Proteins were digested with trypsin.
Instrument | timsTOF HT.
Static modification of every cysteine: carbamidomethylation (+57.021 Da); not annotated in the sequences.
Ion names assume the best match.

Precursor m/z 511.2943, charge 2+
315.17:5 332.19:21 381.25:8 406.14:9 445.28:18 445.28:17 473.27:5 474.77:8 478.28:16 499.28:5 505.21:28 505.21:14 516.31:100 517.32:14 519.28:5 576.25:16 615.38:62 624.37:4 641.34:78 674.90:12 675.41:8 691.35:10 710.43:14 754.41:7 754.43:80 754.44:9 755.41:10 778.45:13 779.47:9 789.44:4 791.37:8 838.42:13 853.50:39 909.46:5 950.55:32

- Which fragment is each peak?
  y4 (478.28), y5 +Y (641.34), y6 +L (754.43), y7 +V (853.50), y8 +P (950.55), b4 (381.25), int. PVLY (473.27)

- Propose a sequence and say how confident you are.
  APVLYFVGR
Estimated probability: 99%